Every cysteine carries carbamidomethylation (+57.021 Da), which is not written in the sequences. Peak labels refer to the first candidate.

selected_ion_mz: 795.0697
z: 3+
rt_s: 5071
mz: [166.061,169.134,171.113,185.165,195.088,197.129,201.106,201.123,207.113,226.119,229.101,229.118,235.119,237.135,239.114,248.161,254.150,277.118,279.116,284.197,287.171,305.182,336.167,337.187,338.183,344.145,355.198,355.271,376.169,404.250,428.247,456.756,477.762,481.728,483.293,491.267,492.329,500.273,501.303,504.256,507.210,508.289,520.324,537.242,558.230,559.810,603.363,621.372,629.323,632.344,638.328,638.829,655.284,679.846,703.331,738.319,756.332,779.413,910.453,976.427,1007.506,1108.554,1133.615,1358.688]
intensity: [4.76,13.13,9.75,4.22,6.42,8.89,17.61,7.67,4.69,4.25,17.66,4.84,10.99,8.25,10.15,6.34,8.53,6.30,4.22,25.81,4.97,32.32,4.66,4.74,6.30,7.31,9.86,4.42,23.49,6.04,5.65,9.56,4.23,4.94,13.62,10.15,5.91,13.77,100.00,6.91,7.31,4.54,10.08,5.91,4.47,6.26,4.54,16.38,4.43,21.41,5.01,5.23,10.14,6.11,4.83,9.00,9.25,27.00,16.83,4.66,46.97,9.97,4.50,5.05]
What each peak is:
* 169.134 = int(PV-28)
* 171.113 = b2
* 195.088 = int(HG)
* 197.129 = int(PV)
* 201.106 = int(PM-28)
* 229.101 = int(PM)
* 235.119 = int(PH)
* 237.135 = int(VH)
* 239.114 = int(HT)
* 248.161 = y2
* 254.150 = int(PVG)
* 277.118 = int(FE)
* 279.116 = int(MF)
* 284.197 = b3
* 287.171 = y3-18
* 305.182 = y3
* 336.167 = int(HTP)
* 338.183 = int(VHT)
* 355.198 = int(PVGT)
* 376.169 = int(PMF)
* 404.250 = y4
* 428.247 = b8^2
* 456.756 = b9^2
* 483.293 = y5-18
* 491.267 = b10-18^2
* 492.329 = a5
* 500.273 = b10^2
* 501.303 = y5
* 504.256 = y9^2
* 507.210 = int(PMFM)
* 520.324 = b5
* 603.363 = b6-18
* 621.372 = b6
* 629.323 = b12-18^2
* 632.344 = y6
* 638.328 = b12^2
* 638.829 = b12^2 iso1
* 655.284 = int(PHGSFE)
* 679.846 = b13-18^2
* 703.331 = int(PMFMPV)
* 779.413 = y7
* 910.453 = y8
* 1007.506 = y9
* 1108.554 = y10
* 1358.688 = b13-18
Proposed sequence: LGIVHTPHGSFETPMFMPVGTK (0.99)
Precursor error: +0.3 ppm; Matched intensity: 85%; Backbone bonds with an ion: 16 of 21; Taxon: Staphylococcus aureus; Residues whose order the peaks leave open: L1-G2, V4-H5, P7-H8, F11-E12, T21-K22

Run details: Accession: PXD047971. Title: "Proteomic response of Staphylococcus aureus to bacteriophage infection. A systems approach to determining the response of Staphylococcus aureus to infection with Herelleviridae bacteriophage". The specimen is from Staphylococcus aureus. Cells were lysed with lysostaphin and deoxycholate, reduced with TCEP, alkylated with chloroacetamide, precipitated with chloroform-methanol, digested with trypsin and desalted on C18. Analysis was by nanoLC reversed-phase C18 on a Q Exactive HF-X with nano-ESI. Sample details: strain: SA191REV (sequence type 239); material: cells; medium: LB. Digest: trypsin.